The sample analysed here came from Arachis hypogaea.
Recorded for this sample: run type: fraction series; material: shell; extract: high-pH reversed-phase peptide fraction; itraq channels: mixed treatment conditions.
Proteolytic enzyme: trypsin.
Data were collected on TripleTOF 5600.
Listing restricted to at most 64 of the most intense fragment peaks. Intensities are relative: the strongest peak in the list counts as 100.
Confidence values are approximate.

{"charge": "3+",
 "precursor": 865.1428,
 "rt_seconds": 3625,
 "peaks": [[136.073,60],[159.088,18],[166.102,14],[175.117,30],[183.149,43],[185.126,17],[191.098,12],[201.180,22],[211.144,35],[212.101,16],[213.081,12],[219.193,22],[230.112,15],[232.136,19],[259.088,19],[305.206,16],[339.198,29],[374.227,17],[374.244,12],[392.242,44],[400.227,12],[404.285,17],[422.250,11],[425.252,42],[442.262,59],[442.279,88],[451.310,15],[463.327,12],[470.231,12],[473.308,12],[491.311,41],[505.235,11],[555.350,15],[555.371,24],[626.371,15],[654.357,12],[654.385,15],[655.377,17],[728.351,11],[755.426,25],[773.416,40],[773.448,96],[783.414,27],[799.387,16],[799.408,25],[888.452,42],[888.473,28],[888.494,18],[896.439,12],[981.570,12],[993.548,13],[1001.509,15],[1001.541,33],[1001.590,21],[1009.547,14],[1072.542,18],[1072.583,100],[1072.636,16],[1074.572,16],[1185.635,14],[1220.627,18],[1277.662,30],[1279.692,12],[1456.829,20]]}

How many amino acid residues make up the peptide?
Length: 21 residues.

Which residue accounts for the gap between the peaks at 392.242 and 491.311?
Measured gap 99.069 versus residue mass 99.068: a match to valine (V).

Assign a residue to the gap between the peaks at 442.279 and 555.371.
The match is leucine or isoleucine (L/I): gap 113.092, residue mass 113.084.

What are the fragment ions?
y1 +R = 175.117 | y2 +G = 232.136 | y4 +PI = 442.279 | y5 +I = 555.371 | y7 +SM = 773.448 | y8 +D = 888.452 | y9 +I = 1001.541 | y10 +A = 1072.583 | y14 = 1456.829 | b1 +[iTRAQ8plex]-S = 392.242 | b2 +V = 491.311 | b3 +Y = 654.385 | b4 +E = 783.414 | b6 +P[Oxidation]L = 1009.547 | y4-NH3 = 425.252 | y7-H2O = 755.426 | b2-H2O = 473.308 | b8-H2O = 1220.627 | b9-H2O = 1277.662 | a2 = 463.327 | a3 = 626.371 | int. IP-CO = 183.149 | int. IA = 185.126 | int. IP = 211.144 | int. QT-H2O = 212.101 | int. QT = 230.112 | immonium Y = 136.073

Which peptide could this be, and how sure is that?
[iTRAQ8plex]-SVYEP[Oxidation]LQTGLIAIDSMIPIGR
Match confidence: 0.99

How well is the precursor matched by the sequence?
Theory gives m/z 865.1453; the error is then -2.9 ppm.